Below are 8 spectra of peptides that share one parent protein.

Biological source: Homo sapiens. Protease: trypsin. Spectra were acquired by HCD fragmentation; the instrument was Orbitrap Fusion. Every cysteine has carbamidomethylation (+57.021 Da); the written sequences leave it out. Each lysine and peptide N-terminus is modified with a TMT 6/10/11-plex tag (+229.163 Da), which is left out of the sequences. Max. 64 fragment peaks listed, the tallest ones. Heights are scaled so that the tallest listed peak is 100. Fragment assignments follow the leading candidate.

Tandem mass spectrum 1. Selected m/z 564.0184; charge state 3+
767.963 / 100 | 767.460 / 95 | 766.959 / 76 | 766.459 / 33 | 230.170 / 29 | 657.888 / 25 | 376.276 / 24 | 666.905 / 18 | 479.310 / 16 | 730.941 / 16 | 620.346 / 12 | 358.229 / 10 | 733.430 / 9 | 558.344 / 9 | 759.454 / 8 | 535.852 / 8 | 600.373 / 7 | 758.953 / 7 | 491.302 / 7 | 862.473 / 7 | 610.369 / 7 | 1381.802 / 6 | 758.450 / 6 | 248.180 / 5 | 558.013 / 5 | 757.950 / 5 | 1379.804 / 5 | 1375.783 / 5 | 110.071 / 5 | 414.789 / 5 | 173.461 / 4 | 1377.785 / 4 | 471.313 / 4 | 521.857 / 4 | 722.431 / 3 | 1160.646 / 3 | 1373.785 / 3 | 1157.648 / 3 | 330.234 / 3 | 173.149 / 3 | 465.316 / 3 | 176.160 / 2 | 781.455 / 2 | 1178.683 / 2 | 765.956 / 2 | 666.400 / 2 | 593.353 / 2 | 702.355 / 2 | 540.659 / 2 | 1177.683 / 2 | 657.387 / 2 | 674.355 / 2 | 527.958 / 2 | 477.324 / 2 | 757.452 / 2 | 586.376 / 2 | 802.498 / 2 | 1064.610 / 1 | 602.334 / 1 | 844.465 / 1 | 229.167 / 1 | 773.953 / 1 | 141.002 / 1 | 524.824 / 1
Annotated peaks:
ion	m/z
y_1 +K	376.276
y_2 +D	491.302
y_3 +E	620.346
y_4 +I	733.430
y_5 +E	862.473
y_6^2 +K	610.369
y_7^2 +L	666.905
b_1 +Q	358.229
b_2 +L	471.313
b_3^2 +K	414.789
b_4^2 +E	479.310
b_5^2 +I	535.852
b_6^2 +E	600.373
b_7^2 +D	657.888
y_3-H2O	602.334
y_5-H2O	844.465
a_1	330.234
parent-H2O^3	558.013
parent-NH3^3	558.344
cleaved tag	230.170
Candidate: QLKEIEDK
Assignment confidence: almost certain
Other candidates: none found

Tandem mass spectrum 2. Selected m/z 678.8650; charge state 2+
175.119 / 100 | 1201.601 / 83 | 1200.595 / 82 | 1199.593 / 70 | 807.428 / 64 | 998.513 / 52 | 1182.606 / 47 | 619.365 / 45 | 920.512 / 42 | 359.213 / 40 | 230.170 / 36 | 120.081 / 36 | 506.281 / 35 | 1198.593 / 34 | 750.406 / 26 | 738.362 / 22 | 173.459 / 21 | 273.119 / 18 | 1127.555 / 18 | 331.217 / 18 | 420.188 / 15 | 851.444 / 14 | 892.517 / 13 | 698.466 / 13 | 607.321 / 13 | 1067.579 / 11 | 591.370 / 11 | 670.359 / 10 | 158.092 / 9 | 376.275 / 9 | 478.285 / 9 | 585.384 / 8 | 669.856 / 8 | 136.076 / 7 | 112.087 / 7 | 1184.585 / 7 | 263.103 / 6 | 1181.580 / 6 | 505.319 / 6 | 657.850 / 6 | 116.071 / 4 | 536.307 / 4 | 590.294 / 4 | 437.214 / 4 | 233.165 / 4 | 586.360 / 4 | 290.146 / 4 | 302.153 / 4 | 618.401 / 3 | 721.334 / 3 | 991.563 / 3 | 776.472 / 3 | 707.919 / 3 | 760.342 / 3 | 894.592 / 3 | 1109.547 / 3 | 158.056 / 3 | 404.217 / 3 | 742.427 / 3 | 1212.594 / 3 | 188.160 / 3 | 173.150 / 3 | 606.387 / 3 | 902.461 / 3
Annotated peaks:
ion	m/z
y_1 +R	175.119
y_2 +D	290.146
y_3 +F	437.214
y_5 +GL	607.321
y_6 +M	738.362
y_7 +I	851.444
y_8 +F	998.513
b_1 +E	359.213
b_2 +F	506.281
b_3 +I	619.365
b_4 +M	750.406
b_5 +G	807.428
b_6 +L	920.512
b_7 +F	1067.579
b_8 +D	1182.606
y_1-NH3	158.092
y_2-NH3	273.119
y_3-NH3	420.188
y_5-NH3	590.294
y_6-NH3	721.334
a_1	331.217
a_2	478.285
a_3	591.370
a_6	892.517
parent-H2O^2	669.856
internal-FD	263.103
internal-IMG	302.153
R-NH3 immonium	112.087
F immonium	120.081
cleaved tag	230.170
parent-H2O^2 M+1	670.359
Candidate: EFIMGLFDR
Assignment confidence: almost certain
Other candidates: none found

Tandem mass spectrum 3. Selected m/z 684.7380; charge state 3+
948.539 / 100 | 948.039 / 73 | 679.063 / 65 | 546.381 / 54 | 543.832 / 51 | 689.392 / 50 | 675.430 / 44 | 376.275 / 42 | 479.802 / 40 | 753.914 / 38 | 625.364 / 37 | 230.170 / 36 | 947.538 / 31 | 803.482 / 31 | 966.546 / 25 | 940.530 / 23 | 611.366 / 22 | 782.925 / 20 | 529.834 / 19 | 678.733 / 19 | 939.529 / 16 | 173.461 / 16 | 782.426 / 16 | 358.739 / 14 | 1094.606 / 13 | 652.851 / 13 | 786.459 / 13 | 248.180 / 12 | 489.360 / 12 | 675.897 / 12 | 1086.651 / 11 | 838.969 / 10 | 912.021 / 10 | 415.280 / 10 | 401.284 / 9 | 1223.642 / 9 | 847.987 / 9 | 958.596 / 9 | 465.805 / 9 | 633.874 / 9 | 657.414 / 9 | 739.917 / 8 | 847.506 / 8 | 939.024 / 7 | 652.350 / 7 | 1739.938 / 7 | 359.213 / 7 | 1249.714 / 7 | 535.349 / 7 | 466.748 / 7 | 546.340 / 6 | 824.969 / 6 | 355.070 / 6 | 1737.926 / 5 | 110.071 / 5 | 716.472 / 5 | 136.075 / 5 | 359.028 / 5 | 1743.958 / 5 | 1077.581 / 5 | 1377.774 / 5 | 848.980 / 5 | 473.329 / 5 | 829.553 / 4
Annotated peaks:
ion	m/z
y_1 +K	376.275
y_2 +L	489.360
y_3 +G	546.381
y_4 +E	675.430
y_5 +Q	803.482
y_6 +Y	966.546
y_7 +Q	1094.606
y_8 +E	1223.642
y_10^2 +KI	847.506
b_1 +E	359.213
b_2 +K	716.472
b_2^2	358.739
b_3 +I	829.553
b_3^2	415.280
b_4 +E	958.596
b_4^2	479.802
b_5 +Q	1086.651
b_5^2	543.832
b_6 +Y	1249.714
b_6^2	625.364
b_7 +Q	1377.774
b_7^2	689.392
b_8^2 +E	753.914
b_9^2 +G	782.426
b_10^2 +L	838.969
y_4-H2O	657.414
y_5-NH3	786.459
y_6-H2O	948.539
y_7-NH3	1077.581
parent-H2O^3	678.733
parent-NH3^3	679.063
Y immonium	136.075
cleaved tag	230.170
b_9^2 M+1	782.925
Candidate: EKIEQYQEGLK
Assignment confidence: almost certain
Other candidates: none found

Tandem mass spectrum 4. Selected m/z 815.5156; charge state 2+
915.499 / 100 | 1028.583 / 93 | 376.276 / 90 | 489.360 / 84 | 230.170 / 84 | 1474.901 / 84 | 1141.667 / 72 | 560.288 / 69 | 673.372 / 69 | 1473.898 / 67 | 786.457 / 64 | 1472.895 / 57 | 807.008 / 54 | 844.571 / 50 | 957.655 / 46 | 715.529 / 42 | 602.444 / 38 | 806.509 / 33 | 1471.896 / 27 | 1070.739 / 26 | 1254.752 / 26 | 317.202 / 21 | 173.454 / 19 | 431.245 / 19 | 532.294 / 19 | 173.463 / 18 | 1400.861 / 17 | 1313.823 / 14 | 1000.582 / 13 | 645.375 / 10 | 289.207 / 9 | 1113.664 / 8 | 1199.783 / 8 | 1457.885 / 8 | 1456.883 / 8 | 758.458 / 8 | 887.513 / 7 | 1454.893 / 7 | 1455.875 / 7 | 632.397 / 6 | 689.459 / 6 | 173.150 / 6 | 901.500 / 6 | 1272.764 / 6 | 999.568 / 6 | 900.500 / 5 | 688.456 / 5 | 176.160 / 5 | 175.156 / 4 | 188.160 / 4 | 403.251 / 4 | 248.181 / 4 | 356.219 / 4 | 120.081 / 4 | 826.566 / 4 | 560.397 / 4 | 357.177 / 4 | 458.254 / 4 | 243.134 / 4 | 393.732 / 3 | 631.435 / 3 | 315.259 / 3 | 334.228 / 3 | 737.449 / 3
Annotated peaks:
ion	m/z
y_1 +K	376.276
y_2 +L	489.360
y_3 +I	602.444
y_4 +L	715.529
y_5 +E	844.571
y_6 +L	957.655
y_7 +L	1070.739
y_8 +E	1199.783
y_9 +N	1313.823
b_1 +S	317.202
b_2 +N	431.245
b_3 +E	560.288
b_4 +L	673.372
b_5 +L	786.457
b_6 +E	915.499
b_7 +L	1028.583
b_8 +I	1141.667
b_9 +L	1254.752
y_5-H2O	826.566
a_1	289.207
a_2	403.251
a_3	532.294
a_4	645.375
a_5	758.458
a_7	1000.582
parent-H2O^2	806.509
parent-NH3^2	807.008
internal-EL	243.134
internal-ELL	356.219
internal-NEL	357.177
cleaved tag	230.170
Candidate: SNELLELILK
Assignment confidence: almost certain
Other candidates: none found

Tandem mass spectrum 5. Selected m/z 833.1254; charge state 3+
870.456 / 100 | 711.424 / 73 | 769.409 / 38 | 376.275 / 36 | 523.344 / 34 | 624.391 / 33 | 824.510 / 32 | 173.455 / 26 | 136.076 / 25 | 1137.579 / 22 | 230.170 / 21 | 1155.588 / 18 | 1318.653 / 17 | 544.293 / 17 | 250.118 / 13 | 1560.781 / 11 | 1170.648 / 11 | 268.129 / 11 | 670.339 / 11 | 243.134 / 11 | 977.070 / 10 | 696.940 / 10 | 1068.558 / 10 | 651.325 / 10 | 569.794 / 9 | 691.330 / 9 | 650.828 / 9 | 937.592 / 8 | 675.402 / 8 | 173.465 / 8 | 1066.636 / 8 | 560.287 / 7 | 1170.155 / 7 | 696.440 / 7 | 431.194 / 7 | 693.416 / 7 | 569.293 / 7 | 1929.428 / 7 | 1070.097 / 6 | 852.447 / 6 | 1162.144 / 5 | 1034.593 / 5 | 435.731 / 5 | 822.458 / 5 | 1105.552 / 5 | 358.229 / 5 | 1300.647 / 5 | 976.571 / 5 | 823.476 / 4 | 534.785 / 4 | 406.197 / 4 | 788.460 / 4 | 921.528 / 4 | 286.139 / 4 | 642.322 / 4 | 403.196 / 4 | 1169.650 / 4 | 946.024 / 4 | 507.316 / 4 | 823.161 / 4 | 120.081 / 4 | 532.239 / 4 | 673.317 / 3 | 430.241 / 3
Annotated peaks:
ion	m/z
y_1 +K	376.275
y_2 +F	523.344
y_3 +T	624.391
y_4 +S	711.424
y_5 +I	824.510
y_6 +L	937.592
y_7 +E	1066.636
b_3 +YNY	670.339
b_4 +V	769.409
b_5 +T	870.456
b_7 +PT	1068.558
b_8 +S	1155.588
b_9 +Y	1318.653
b_11 +LE	1560.781
y_4-H2O	693.416
b_5-H2O	852.447
b_8-H2O	1137.579
b_9-H2O	1300.647
internal-LE	243.134
internal-PTS-H2O	268.129
internal-PTS	286.139
internal-YLE	406.197
internal-PTSYLE	691.330
F immonium	120.081
Y immonium	136.076
cleaved tag	230.170
Candidate: YNYVTPTSYLELISTFK
Assignment confidence: almost certain
Other candidates: none found

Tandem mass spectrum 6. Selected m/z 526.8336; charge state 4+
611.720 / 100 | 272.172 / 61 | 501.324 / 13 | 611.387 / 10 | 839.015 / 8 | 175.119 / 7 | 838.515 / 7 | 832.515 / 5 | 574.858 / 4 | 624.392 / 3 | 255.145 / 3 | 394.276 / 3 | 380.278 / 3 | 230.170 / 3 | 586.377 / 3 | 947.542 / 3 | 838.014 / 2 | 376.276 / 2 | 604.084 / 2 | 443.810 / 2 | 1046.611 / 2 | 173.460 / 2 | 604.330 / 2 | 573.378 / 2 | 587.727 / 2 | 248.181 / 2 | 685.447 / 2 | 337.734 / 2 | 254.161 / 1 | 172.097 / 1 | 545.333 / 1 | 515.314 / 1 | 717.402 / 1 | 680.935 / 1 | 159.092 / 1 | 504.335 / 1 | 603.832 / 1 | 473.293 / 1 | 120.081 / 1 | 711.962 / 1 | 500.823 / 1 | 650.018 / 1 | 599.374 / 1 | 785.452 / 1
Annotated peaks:
ion	m/z
y_1 +R	175.119
y_2 +P	272.172
b_2^2 +KS	337.734
b_3^2 +I	394.276
b_4^2 +V	443.810
b_5^2 +D	501.324
b_6^2 +F	574.858
b_7^2 +V	624.392
b_8^2 +L	680.935
b_9^3 +K	573.378
b_10^3 +D	611.720
y_2-H2O	254.161
y_2-NH3	255.145
internal-KD	473.293
internal-LKD	586.377
internal-VLKD	685.447
F immonium	120.081
cleaved tag	230.170
Candidate: KSIVDFVLKDPR
Assignment confidence: almost certain
Other candidates: none found

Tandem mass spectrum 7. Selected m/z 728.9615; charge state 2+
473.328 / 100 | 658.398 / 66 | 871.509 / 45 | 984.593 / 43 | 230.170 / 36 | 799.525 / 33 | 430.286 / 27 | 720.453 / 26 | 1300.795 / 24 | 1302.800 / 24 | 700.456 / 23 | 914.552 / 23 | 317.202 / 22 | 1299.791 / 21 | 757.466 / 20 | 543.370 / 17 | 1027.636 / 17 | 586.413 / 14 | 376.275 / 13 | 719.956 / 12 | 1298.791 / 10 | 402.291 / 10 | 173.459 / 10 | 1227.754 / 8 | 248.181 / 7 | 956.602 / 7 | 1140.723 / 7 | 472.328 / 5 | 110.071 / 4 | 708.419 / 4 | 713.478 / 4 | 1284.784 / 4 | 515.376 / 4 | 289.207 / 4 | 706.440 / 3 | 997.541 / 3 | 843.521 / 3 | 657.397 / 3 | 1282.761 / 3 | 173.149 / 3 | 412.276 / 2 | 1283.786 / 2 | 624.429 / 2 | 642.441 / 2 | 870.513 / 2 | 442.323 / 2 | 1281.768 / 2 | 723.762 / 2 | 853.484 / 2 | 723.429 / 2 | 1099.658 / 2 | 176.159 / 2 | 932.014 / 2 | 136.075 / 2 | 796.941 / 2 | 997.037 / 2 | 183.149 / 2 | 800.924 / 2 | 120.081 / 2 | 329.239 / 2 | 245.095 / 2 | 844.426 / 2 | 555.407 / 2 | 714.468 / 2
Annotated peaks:
ion	m/z
y_1 +K	376.275
y_2 +P	473.328
y_3 +L	586.413
y_4 +N	700.456
y_5 +V	799.525
y_6 +D	914.552
y_7 +I	1027.636
y_8 +I	1140.723
b_1 +S	317.202
b_2 +I	430.286
b_3 +I	543.370
b_4 +D	658.398
b_5 +V	757.466
b_6 +N	871.509
b_7 +L	984.593
b_2-H2O	412.276
a_1	289.207
a_2	402.291
a_3	515.376
a_7	956.602
parent-H2O^2	719.956
parent-NH3^2	720.453
cleaved tag	230.170
Candidate: SIIDVNLPK
Assignment confidence: almost certain
Other candidates: none found

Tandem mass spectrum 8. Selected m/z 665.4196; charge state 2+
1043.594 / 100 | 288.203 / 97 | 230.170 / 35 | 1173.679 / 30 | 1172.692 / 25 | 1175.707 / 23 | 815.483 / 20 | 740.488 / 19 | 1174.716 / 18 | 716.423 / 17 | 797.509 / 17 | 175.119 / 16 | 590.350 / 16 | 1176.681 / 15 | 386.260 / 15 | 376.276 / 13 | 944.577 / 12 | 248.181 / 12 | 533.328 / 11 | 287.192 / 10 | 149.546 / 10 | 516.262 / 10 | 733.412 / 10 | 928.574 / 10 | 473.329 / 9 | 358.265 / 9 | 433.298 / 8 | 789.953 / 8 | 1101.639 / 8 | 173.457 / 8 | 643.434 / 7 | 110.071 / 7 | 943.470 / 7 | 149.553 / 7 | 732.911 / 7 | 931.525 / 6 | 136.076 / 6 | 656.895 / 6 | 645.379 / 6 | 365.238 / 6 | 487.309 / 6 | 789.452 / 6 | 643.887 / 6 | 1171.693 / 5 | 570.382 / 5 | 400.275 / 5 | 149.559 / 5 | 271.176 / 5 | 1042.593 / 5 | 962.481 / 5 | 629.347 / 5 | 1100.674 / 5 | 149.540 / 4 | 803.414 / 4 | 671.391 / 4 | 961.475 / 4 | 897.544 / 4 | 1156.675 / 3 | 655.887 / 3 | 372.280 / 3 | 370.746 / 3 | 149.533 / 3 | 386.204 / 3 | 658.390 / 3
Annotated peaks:
ion	m/z
y_1 +K	376.276
y_2 +G	433.298
y_4 +PL	643.434
y_5 +P	740.488
y_5^2	370.746
y_6 +G	797.509
y_7 +F	944.577
b_1 +G	287.192
b_2 +V	386.260
b_3 +F	533.328
b_4 +G	590.350
b_7 +PPL	897.544
a_2	358.265
cleaved tag	230.170
Candidate: GVFGPPLGK
Assignment confidence: almost certain
Other candidates: none found
Probably co-isolated: GLSGTAVLDLR (2+, m/z 665.90): y_1 175.119, y_2 288.203, b_2 400.275, b_3 487.309, b_5 645.379, b_7 815.483, y_9 931.525, b_9 1043.594, b_10 1156.675

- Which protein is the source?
  Dynein axonemal heavy chain 7 (DNAH7, Q8WXX0).